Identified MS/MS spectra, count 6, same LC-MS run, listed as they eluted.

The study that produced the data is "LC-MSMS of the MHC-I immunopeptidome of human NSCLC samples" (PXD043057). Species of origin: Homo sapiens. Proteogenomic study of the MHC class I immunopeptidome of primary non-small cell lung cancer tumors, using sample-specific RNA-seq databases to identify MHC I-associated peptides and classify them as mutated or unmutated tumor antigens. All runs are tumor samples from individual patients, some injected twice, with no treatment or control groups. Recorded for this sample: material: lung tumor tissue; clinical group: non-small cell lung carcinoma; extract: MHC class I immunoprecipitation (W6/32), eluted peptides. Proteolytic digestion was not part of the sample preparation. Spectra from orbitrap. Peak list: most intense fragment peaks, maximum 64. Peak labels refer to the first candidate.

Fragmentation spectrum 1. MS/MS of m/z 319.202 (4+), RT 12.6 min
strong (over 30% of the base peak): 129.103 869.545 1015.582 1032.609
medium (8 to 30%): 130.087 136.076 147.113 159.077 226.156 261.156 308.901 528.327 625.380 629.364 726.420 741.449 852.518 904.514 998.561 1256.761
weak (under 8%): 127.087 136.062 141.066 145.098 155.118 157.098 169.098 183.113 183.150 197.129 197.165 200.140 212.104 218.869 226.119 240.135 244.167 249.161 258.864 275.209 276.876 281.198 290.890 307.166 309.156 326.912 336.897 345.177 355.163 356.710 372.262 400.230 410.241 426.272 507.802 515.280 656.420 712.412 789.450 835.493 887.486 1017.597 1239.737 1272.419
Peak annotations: 147.113 (y1 +K) | 244.167 (y2 +P) | 528.327 (y4 +QR) | 656.420 (y5 +K) | 869.545 (y7 +GR) | 1032.609 (y8 +Y) | 129.103 (y1-H2O) | 130.087 (y1-NH3) | 226.156 (y2-H2O) | 852.518 (y7-NH3) | 1015.582 (y8-NH3) | 136.076 (imm(Y))
ID: KLYGRKQRPK
Probability correct: 0.99
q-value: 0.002; Observed mass: 1272.779 Da

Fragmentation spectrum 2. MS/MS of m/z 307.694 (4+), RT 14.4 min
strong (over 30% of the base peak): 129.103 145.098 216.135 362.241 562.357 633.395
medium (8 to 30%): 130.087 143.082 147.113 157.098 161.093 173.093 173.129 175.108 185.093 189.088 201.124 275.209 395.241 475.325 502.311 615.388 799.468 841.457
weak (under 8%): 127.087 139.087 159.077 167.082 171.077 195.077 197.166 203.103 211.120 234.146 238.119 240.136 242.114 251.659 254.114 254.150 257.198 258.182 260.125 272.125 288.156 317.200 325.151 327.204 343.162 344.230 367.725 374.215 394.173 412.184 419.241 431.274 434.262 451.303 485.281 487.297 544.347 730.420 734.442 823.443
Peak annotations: 147.113 (y1 +K) | 431.274 (y3 +RQ) | 502.311 (y4 +A) | 251.659 (y4(2+)) | 730.420 (y6 +DI) | 129.103 (y1-H2O) | 130.087 (y1-NH3) | 485.281 (y4-NH3) | 841.457 (y7-NH3)
ID: KLKQDIARQK
Probability correct: 0.90
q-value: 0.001; Observed mass: 1226.747 Da

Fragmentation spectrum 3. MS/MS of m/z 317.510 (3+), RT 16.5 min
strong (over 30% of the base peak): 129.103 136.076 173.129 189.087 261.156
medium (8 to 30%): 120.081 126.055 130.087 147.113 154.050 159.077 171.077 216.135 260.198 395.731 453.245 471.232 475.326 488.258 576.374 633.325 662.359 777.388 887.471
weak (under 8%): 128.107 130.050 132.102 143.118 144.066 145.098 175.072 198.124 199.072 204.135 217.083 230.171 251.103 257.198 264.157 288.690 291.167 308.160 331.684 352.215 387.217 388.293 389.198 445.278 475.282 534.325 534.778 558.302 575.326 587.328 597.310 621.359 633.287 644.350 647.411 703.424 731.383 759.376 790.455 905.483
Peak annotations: 132.102 (y1 +I) | 260.198 (y2 +K) | 388.293 (y3 +K) | 475.326 (y4 +S) | 576.374 (y5 +T) | 288.690 (y5(2+)) | 647.411 (y6 +A) | 217.083 (b2 +SE) | 199.072 (b2-H2O) | 189.087 (a2)
ID: SESATSKKI
Probability correct: 0.90
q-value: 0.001; Observed mass: 949.508 Da

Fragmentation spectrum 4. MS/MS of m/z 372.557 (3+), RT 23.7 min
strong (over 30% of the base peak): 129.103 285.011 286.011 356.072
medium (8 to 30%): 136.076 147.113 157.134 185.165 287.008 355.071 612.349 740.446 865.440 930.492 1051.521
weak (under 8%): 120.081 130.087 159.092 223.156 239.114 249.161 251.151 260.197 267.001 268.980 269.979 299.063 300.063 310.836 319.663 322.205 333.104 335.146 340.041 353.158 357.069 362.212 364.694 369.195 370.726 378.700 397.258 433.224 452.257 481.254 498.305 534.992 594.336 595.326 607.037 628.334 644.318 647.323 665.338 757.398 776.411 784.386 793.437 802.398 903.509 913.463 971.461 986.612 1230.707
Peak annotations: 147.113 (y1 +K) | 260.197 (y2 +I) | 397.258 (y3 +H) | 498.305 (y4 +T) | 612.349 (y5 +N) | 740.446 (y6 +K) | 370.726 (y6(2+)) | 903.509 (y7 +Y) | 452.257 (y7(2+)) | 129.103 (y1-H2O) | 130.087 (y1-NH3) | 594.336 (y5-H2O) | 595.326 (y5-NH3) | 362.212 (y6-NH3(2+)) | 185.165 (a2) | 136.076 (imm(Y))
ID: VIYKNTHIK
Probability correct: 0.99
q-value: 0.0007; Observed mass: 1114.649 Da

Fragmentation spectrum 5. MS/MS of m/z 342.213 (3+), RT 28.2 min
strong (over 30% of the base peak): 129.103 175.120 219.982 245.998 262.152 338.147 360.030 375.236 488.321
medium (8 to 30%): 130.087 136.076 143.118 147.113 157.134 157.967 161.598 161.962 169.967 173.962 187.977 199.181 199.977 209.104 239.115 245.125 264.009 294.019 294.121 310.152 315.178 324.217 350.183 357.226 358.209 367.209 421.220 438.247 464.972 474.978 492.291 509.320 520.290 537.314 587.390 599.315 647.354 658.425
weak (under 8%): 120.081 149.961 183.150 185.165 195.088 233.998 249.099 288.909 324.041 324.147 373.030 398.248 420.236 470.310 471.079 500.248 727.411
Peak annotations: 175.120 (y1 +R) | 262.152 (y2 +S) | 375.236 (y3 +L) | 488.321 (y4 +I) | 587.390 (y5 +V) | 658.425 (y6 +A) | 398.248 (y7(2+) +H) | 367.209 (b3 +KTH) | 438.247 (b4 +A) | 537.314 (b5 +V) | 245.125 (y2-NH3) | 357.226 (y3-H2O) | 358.209 (y3-NH3) | 470.310 (y4-H2O) | 350.183 (b3-NH3) | 420.236 (b4-H2O) | 421.220 (b4-NH3) | 520.290 (b5-NH3) | 509.320 (a5) | 209.104 (internal HA) | 239.115 (internal TH) | 310.152 (internal THA)
ID: KTHAVILSR
Probability correct: 0.99
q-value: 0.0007; Observed mass: 1023.617 Da

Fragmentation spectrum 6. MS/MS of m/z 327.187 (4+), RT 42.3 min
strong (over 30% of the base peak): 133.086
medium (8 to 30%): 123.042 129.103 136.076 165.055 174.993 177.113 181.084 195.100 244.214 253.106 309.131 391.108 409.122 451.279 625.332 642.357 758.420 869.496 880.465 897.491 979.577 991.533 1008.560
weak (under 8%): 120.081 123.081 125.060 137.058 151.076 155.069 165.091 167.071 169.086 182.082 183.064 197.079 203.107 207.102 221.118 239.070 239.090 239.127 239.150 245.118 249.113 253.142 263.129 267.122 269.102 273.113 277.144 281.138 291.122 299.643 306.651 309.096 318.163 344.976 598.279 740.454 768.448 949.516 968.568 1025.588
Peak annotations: 182.082 (y1 +Y) | 642.357 (b5) | 869.496 (b7 +IN) | 1025.588 (b8 +R) | 177.113 (b3-H2O(2+)) | 625.332 (b5-NH3) | 1008.560 (b8-NH3) | 136.076 (imm(Y))
ID: KEIRDINRVY
Probability correct: 0.90
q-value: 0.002; Observed mass: 1304.719 Da